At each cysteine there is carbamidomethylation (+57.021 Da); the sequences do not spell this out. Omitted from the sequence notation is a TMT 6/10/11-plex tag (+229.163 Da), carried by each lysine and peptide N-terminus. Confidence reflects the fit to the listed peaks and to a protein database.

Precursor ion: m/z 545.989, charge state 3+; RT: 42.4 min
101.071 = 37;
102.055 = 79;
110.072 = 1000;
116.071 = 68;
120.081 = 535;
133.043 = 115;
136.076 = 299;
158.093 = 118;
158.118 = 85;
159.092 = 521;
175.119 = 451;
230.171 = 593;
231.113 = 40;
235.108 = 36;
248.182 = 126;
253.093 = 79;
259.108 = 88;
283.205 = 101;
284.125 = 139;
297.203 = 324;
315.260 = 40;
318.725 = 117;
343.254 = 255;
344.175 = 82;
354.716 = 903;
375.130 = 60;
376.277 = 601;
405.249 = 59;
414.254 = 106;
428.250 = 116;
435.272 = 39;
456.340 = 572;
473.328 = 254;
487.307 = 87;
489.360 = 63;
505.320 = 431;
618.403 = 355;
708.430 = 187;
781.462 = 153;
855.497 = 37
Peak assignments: 110.072 = H immonium, 354.716 = b4^2+, 376.277 = y1, 230.171 = tag ion, 456.340 = b2, 120.081 = F immonium, 505.320 = y2, 618.403 = y3, 297.203 = b3^2+, 136.076 = Y immonium, 343.254 = b1, 708.430 = b4, 781.462 = y4, 428.250 = b5^2+, 487.307 = y2-H2O, 102.055 = E immonium, 253.093 = int HD, 315.260 = a1, 855.497 = b5
Rank 1: ILHDFYIEK 0.99
Modified residues: only the fixed ones | Molecular formula: C73[13C]8H124N14[15N]2O19 | Calculated mass: 1634.9438 Da | Backbone bonds with an ion: 8 of 8 | From protein: RNA polymerase II-associated protein 3 (RPAP3, Q9H6T3) | Residues: 597-605 | Observed mass: 1634.945 Da | Stretches of unproven order: none

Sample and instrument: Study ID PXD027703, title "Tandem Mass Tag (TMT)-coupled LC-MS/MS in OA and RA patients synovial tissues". Sample organism: Homo sapiens. Sample conditions: run type: fraction series; material: synovial tissue; mixed groups: rheumatoid arthritis pools and osteoarthritis pools; extract: high pH reversed-phase peptide fraction. The digest was prepared with trypsin. Instrument: Q Exactive; fragmentation: HCD.